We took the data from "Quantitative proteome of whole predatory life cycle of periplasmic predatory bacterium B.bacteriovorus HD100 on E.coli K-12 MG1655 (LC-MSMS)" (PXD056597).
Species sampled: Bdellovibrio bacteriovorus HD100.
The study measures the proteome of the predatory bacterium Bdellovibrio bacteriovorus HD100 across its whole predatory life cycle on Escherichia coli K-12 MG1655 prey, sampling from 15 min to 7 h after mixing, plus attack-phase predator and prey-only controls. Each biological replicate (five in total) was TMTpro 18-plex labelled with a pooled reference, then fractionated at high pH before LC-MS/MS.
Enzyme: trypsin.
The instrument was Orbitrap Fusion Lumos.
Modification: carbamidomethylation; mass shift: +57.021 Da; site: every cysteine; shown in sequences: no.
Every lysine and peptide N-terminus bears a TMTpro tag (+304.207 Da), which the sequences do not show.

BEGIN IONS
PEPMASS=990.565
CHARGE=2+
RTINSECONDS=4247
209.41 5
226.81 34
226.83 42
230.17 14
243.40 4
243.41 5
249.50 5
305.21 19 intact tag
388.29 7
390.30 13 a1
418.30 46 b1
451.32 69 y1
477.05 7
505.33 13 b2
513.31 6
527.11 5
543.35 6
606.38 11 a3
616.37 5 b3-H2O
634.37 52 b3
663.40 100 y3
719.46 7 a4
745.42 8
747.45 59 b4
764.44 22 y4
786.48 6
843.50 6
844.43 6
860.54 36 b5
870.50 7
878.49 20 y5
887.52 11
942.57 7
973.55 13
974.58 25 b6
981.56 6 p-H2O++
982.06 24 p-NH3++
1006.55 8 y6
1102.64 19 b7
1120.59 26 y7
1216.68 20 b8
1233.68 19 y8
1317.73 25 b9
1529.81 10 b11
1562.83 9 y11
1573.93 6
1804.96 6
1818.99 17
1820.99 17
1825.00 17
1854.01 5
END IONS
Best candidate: ISEILNQNTPDK
Match confidence: high, 99%
PTMs: only the fixed ones
Elemental formula: C74[13C]14H148N18[15N]4O28
Intensity explained: 71%
Precursor neutral mass: 1979.115 Da